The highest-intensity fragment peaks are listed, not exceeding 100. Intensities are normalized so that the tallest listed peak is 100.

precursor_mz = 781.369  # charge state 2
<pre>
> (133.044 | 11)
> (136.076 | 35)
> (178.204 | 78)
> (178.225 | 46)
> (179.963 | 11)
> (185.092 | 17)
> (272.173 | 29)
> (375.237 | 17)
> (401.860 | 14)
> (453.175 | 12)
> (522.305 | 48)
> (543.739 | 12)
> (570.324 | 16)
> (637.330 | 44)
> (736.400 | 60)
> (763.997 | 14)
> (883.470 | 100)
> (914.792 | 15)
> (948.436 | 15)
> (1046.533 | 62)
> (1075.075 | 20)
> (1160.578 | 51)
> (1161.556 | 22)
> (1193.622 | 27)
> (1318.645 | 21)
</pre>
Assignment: GGEGTNYFVDFSVR(+14.02)
How sure: high
Theoretical neutral mass: 1560.7209 Da; Intensity explained: 55%; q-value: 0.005; Protein match: Histidine-rich glycoprotein (EGK_11809, G7MJ28); Protein positions: 188-201
Ions assigned: y7 = 883.47, y8 = 1046.53, y6 = 736.40, y9 = 1160.58, y4 = 522.31, y5 = 637.33, imm(Y) = 136.08, y11 = 1318.65, y3 = 375.24

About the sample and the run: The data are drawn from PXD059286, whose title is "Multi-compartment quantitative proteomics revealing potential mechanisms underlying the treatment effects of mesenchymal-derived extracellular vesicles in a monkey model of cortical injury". Species of origin: Macaca mulatta. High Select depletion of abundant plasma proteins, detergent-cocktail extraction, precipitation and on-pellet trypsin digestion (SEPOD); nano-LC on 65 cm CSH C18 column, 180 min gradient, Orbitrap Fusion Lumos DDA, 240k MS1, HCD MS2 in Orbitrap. Sample details: material: depleted plasma; health: cortical injury of primary motor cortex; time: 14 days after injury (before second infusion). Enzyme: trypsin. Spectra were recorded on Orbitrap Fusion Lumos using HCD fragmentation.